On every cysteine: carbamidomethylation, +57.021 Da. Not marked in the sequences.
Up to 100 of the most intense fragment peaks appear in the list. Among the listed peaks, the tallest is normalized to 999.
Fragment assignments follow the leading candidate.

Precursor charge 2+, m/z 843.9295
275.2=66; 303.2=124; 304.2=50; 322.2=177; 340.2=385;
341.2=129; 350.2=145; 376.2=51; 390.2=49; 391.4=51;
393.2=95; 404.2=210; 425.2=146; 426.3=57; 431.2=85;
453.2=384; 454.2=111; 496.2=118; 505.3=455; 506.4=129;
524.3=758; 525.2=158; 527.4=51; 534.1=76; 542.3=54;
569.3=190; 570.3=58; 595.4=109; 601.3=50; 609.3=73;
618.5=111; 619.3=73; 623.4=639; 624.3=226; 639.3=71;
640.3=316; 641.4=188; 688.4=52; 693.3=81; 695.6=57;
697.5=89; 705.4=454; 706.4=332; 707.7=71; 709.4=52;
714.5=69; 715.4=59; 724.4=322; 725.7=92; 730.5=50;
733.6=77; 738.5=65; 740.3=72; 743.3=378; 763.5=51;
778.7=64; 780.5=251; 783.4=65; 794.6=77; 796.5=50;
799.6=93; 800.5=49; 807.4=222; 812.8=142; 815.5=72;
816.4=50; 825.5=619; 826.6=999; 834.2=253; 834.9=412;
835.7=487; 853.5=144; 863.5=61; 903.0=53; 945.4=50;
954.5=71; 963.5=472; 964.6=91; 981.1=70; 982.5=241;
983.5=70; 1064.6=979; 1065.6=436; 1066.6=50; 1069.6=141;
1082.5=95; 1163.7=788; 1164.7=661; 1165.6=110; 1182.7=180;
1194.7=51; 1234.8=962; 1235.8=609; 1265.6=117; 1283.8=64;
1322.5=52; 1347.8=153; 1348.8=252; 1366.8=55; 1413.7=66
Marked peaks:
| m/z | ion |
|---|---|
| 1064.6 | y9 |
| 1234.8 | y11 |
| 1163.7 | y10 |
| 524.3 | b5 |
| 1164.7 | y10 isotope |
| 623.4 | b6 |
| 1235.8 | y11 isotope |
| 963.5 | y8 |
| 505.3 | y4 |
| 705.4 | y6 |
| 1065.6 | y9 isotope |
| 834.9 | precursor-H2O++ |
| 340.2 | b3 |
| 453.2 | b4 |
| 743.3 | y13++ |
| 724.4 | b7 |
| 982.5 | b9 |
| 624.3 | b6 isotope |
| 404.2 | y3 |
| 1182.7 | b11 |
| 322.2 | b3-H2O |
| 525.2 | b5 isotope |
| 1347.8 | y12 |
| 425.2 | a4 |
| 853.5 | b8 |
| 1069.6 | b10 |
| 303.2 | y2 |
| 496.2 | a5 |
| 1265.6 | b12-H2O |
| 454.2 | b4 isotope |
| 618.5 | y5 |
| 595.4 | a6 |
| 964.6 | y8 isotope |
| 954.5 | a9 |
| 983.5 | b9 isotope |
| 1283.8 | b12 |
| 1366.8 | b13-H2O |
| 688.4 | y6-NH3 |
Assignment: MAHLAVTEESLTTQR
Confidence: 99%
Next best: -
Modified residues: none
Calculated monoisotopic mass: 1685.8407 Da
Precursor mass error: +2.2 ppm
Intensity explained: 61%
Backbone bonds with an ion: 12 of 14
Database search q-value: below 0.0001
From protein: Peptidase, M16 (Pitrilysin) family protein (H641_03602, U1FDF8)

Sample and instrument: The material is from Cutibacterium granulosum DSM 20700. Protein cleavage by trypsin. Instrument and fragmentation method: Orbitrap Fusion Lumos, CID. Fragment m/z values are accurate only to about 0.5.